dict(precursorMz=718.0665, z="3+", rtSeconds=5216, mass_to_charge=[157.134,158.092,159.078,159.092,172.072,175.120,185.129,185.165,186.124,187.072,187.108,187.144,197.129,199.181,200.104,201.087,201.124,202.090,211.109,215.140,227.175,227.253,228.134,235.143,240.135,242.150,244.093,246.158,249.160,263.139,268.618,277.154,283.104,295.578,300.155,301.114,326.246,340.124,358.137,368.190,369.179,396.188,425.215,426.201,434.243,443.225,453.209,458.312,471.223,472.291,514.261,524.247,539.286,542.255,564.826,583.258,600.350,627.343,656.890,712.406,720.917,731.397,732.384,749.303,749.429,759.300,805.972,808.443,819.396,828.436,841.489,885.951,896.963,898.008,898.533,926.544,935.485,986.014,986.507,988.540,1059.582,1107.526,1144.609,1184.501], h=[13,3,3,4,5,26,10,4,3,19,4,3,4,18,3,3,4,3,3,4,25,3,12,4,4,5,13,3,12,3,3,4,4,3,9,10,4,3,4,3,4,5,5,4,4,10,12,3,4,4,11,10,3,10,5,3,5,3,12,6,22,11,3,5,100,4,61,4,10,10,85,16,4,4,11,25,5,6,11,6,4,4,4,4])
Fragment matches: y1 +R (175.12) | y4 +PTV (472.29) | y11++ (564.83) | y12++ +A (600.35) | y13++ +L (656.89) | y14++ +Q (720.92) | y15++ +G (749.43) | y16++ +L (805.97) | y17++ +A (841.49) | y19++ +GL (926.54) | b3 +GGG (172.07) | b4 +E (301.11) | b5 +G (358.14) | b6 +L (471.22) | b7 +A (542.26) | y1-NH3 (158.09) | y4-NH3++ (228.13) | y6-NH3 (712.41) | b4-H2O (283.10) | b5-H2O (340.12) | b6-H2O (453.21) | b7-H2O (524.25) | b11-H2O (935.49) | a6 (443.23) | a7 (514.26) | int. LA-CO (157.13) | int. AS (159.08) | int. LA (185.13) | int. GE (187.07) | int. LT-CO (187.14) | int. LT-H2O (197.13) | int. TV (201.12) | int. LT (215.14) | int. QL (242.15) | int. GGE (244.09) | int. EGL (300.16)
Best candidate: GGGEGLALGQLAAASGLTRPTVR
Est. probability: 0.99
Calculated mass: 2151.1760 Da | Matched intensity: 67% | Backbone bonds with an ion: 12 of 22 | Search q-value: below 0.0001 | Observed mass: 2151.178 Da | Stretches of unproven order: A13-R19, P20-V22

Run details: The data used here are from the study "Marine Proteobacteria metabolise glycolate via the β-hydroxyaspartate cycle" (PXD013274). Species: Paracoccus denitrificans PD1222. Sample details: strain: PD1222; material: cells; time: mid-exponential phase; extract: SDS lysate, tryptic peptides (SP3). Proteins were proteolysed with trypsin. MS used: Q Exactive.